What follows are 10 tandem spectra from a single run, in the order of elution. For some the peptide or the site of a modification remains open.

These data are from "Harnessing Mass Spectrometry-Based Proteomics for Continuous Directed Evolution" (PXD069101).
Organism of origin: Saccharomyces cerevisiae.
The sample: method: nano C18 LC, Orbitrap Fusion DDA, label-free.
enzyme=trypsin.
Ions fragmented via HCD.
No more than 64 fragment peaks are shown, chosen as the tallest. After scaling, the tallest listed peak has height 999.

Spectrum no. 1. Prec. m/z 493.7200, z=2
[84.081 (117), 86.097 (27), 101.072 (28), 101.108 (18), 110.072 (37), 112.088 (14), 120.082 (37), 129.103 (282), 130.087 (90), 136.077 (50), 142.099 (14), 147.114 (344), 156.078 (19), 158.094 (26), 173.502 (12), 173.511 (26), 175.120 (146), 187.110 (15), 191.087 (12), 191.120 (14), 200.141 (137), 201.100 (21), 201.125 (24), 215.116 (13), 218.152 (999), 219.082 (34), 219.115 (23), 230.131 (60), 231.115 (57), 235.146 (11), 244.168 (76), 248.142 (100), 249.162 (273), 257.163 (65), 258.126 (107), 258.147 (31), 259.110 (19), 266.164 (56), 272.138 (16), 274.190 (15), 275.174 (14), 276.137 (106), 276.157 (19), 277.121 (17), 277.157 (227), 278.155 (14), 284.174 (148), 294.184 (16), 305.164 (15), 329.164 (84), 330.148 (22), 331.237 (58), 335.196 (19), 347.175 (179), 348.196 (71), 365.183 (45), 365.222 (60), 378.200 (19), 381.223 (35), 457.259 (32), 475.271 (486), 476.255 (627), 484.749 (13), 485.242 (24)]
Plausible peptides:
  KEDYGSC(cam)K [more likely than not, 80%]
Precursor neutral mass: 985.425 Da
Assigned peaks: imm(K-NH3) (84.081), a1 (101.108), y1-H2O (129.103), y1-NH3 (130.087), imm(Y) (136.077), y1 (147.114), b2 (258.147)

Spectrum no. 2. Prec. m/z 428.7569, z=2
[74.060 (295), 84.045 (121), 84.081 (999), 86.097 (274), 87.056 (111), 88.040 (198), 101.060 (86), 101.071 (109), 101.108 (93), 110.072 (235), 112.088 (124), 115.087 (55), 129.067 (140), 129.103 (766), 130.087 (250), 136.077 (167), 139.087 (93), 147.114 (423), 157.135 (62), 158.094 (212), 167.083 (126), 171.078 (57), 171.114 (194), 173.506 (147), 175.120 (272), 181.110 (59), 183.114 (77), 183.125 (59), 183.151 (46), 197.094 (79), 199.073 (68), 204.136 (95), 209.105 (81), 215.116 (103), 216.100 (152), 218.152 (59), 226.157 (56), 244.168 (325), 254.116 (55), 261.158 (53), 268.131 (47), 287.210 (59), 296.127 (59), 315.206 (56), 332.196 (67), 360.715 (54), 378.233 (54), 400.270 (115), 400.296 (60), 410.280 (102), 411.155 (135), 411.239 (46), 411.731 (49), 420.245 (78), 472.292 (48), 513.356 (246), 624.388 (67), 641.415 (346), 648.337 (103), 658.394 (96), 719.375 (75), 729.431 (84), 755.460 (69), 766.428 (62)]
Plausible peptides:
  TNQRLPK [almost certain, 99%]
Precursor neutral mass: 855.499 Da
Assigned peaks: a1 (74.060), imm(Q-NH3) (84.045), imm(K-NH3) (84.081), imm(L/I) (86.097), imm(N) (87.056), imm(Q) (101.071), imm(K) (101.108), imm(R-NH3) (112.088), y1-H2O (129.103), y1-NH3 (130.087), y1 (147.114), b2-NH3 (199.073), b2 (216.100), y2-H2O (226.157), y2 (244.168), y6^2+ (378.233), precursor-NH3^2+ (420.245), y4 (513.356), y5-NH3 (624.388), y5 (641.415), y6 (755.460)

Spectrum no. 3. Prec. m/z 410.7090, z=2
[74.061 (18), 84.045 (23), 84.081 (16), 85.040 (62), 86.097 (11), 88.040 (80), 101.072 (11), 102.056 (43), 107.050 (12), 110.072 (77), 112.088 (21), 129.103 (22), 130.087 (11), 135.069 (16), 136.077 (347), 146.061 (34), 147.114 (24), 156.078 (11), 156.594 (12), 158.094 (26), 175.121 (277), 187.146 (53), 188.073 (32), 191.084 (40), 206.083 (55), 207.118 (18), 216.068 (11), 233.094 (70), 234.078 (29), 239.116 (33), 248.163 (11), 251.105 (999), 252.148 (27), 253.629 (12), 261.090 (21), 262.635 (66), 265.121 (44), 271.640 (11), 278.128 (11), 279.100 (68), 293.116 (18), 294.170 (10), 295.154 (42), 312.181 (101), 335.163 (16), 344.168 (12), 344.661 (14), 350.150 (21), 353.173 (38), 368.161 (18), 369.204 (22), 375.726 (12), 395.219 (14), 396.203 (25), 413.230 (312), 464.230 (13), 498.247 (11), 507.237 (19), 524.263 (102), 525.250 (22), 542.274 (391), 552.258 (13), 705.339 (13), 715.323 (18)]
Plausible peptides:
  TLQESDK [about even, 60%]
Precursor neutral mass: 819.403 Da
Assigned peaks: a1 (74.061), imm(E-H2O) (84.045), imm(K-NH3) (84.081), imm(L/I) (86.097), imm(D) (88.040), imm(Q) (101.072), imm(E) (102.056), y1-H2O (129.103), y1-NH3 (130.087), y1 (147.114), a2 (187.146)

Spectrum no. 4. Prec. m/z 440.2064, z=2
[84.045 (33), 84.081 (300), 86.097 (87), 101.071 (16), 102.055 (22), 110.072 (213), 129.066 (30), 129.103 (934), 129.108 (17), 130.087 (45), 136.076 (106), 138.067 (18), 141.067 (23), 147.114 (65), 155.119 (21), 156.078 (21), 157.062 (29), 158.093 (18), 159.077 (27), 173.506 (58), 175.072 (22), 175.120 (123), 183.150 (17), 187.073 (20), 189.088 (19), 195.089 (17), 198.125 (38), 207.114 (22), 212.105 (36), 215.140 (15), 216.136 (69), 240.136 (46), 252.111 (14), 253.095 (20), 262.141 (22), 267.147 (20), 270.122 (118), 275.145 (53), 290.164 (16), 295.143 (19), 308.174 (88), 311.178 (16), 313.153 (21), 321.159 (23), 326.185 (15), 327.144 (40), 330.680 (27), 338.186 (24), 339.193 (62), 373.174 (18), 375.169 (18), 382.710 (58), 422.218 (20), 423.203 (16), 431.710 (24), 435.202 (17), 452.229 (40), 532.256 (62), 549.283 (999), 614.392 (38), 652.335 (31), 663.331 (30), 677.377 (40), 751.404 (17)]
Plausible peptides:
  SEC(cam)TVQR [highly likely, 85%]
Precursor neutral mass: 878.398 Da
Assigned peaks: imm(E-H2O) (84.045), imm(Q) (101.071), imm(E) (102.055), y1-NH3 (158.093), y1 (175.120), a2 (189.088), y5 (663.331)

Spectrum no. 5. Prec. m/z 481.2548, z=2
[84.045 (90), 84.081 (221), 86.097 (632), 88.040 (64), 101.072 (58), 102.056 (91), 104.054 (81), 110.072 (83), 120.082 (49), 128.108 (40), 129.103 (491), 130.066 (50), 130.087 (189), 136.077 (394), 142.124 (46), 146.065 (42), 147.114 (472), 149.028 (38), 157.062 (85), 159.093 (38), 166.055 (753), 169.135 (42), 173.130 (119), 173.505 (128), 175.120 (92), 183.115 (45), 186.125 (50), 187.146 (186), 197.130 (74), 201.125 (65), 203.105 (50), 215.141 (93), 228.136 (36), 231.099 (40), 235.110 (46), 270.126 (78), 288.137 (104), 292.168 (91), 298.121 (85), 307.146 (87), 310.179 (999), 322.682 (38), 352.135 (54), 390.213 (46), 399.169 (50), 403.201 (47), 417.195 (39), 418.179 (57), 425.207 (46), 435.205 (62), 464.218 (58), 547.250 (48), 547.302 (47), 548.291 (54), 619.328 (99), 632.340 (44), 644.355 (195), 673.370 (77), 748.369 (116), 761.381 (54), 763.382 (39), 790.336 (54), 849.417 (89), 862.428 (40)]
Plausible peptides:
  VTEQDITR [more likely than not, 75%]
Precursor neutral mass: 960.495 Da
Assigned peaks: imm(E-H2O) (84.045), imm(L/I) (86.097), imm(D) (88.040), imm(Q) (101.072), imm(E) (102.056), a2 (173.130), y1 (175.120), b2-H2O (183.115), b2 (201.125), y5 (632.340), y6 (761.381), y7 (862.428)

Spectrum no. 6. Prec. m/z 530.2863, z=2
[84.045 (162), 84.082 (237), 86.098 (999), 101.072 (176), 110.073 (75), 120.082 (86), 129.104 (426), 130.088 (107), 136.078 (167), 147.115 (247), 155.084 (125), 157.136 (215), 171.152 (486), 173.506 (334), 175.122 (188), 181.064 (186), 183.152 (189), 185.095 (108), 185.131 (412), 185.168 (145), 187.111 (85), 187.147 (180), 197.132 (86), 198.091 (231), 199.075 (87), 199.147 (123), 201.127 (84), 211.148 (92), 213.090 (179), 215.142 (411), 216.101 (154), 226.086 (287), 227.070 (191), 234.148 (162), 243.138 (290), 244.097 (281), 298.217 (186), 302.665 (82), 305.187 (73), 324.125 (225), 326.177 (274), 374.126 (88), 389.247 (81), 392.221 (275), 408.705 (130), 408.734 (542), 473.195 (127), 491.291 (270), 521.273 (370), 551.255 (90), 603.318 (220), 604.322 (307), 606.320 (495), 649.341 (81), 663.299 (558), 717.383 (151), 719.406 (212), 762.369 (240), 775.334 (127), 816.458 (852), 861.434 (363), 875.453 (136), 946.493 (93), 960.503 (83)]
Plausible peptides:
  IALVGANGC(cam)GK [almost certain, 99%]
Precursor neutral mass: 1058.558 Da
Assigned peaks: imm(K-NH3) (84.082), imm(L/I) (86.098), y1-H2O (129.104), y1-NH3 (130.088), y1 (147.115), a2 (157.136), b2 (185.131), y2-NH3 (187.111), b3 (298.217), y7 (663.299), y8 (762.369), y9 (875.453), y10 (946.493)

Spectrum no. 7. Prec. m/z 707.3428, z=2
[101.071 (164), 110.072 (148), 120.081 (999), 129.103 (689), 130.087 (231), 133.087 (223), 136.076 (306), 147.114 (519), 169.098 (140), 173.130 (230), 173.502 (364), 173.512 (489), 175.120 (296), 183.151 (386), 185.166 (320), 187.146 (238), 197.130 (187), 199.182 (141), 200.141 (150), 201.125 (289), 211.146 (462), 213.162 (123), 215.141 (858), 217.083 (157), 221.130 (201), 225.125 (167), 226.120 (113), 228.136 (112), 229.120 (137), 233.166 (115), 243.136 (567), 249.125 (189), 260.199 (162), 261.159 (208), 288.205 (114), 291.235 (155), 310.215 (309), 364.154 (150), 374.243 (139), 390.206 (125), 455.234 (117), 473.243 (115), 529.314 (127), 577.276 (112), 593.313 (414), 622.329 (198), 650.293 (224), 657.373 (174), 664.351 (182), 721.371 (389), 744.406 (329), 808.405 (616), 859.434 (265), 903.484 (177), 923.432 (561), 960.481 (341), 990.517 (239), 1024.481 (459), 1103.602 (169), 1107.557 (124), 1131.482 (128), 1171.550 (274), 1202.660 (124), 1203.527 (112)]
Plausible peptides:
  ELFTDSGAGTM(ox)IR [almost certain, 99%]
Precursor neutral mass: 1412.671 Da
Assigned peaks: imm(F) (120.081), y1 (175.120), a2 (215.141), b2-H2O (225.125), b2 (243.136), y2 (288.205), internal-FTD (364.154), b3 (390.206), b4-H2O (473.243), y5-CH4SO (529.314), y11-H2O^2+ (577.276), y5 (593.313), y7-CH4SO (657.373), y6 (664.351), y7 (721.371), y8-CH4SO (744.406), y8 (808.405), y9-CH4SO (859.434), y9 (923.432), y10-CH4SO (960.481), y10 (1024.481), y11-CH4SO (1107.557), y11 (1171.550)

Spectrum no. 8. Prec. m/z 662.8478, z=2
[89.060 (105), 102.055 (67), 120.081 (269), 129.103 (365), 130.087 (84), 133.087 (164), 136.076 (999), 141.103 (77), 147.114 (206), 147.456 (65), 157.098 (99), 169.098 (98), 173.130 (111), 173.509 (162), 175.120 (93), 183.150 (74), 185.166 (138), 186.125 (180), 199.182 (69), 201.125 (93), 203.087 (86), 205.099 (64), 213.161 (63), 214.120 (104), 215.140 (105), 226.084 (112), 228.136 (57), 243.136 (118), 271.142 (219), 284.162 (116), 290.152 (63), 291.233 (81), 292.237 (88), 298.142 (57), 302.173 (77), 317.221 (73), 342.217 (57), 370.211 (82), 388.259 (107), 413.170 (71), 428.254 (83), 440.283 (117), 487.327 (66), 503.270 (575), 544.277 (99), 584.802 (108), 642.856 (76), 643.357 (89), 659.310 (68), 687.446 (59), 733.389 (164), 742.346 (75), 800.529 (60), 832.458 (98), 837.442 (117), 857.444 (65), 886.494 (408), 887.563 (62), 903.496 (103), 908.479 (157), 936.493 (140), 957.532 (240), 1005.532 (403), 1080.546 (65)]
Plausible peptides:
  GVYPAEDFVTVK [highly likely, 90%]
Precursor neutral mass: 1323.681 Da
Assigned peaks: imm(E) (102.055), imm(F) (120.081), a2 (129.103), y1-NH3 (130.087), imm(Y) (136.076), y1 (147.114), b2 (157.098), internal-PAE (298.142), internal-PAED (413.170), y9^2+ (503.270), y10^2+ (584.802), internal-PAEDFV (659.310), y7 (837.442), y8 (908.479), y9 (1005.532)
Probable co-eluting peptide: AAFMAVGETALSR (2+), giving y1 (175.120), b3 (290.152), y7 (733.389), y8 (832.458), y9 (903.496)

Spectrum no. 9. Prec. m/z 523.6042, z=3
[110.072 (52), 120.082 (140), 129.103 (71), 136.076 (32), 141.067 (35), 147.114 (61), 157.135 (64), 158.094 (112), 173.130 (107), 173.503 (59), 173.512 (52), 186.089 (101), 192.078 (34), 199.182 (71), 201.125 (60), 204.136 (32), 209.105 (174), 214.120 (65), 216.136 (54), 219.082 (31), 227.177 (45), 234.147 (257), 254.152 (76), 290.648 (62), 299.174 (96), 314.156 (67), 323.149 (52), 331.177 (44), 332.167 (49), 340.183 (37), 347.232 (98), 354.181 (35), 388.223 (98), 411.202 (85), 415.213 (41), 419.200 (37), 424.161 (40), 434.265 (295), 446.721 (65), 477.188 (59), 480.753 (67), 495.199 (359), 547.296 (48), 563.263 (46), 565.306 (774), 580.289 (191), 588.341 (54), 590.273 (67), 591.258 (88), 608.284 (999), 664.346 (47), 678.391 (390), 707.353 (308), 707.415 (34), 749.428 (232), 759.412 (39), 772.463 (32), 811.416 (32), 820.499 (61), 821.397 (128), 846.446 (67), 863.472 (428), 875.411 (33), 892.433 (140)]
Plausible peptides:
  NAPGSFALFGGNAFAK [highly likely, 90%]
Precursor neutral mass: 1567.791 Da
Assigned peaks: imm(F) (120.082), y1-H2O (129.103), y1 (147.114), a2 (158.094), b2 (186.089), y2-NH3 (201.125), y7 (664.346), y8 (811.416)

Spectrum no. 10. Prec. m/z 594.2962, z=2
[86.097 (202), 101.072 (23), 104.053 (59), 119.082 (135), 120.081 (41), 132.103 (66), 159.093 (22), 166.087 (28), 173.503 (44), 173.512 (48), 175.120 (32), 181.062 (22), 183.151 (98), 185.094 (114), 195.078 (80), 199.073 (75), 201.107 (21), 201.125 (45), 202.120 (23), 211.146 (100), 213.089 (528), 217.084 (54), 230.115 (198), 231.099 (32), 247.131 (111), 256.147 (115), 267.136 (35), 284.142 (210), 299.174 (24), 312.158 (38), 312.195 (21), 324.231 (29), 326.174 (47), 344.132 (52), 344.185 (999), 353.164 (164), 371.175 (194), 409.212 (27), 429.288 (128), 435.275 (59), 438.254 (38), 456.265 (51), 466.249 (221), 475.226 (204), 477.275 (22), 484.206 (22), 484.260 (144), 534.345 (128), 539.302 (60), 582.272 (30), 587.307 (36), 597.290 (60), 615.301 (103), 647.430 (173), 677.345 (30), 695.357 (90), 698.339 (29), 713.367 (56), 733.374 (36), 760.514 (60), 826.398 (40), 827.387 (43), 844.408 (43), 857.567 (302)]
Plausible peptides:
  QADIRENGER [more likely than not, 80%]
Precursor neutral mass: 1186.578 Da
Assigned peaks: imm(L/I) (86.097), a1 (101.072), y1 (175.120), y4 (475.226), b6-H2O (695.357), b6 (713.367), b7 (827.387)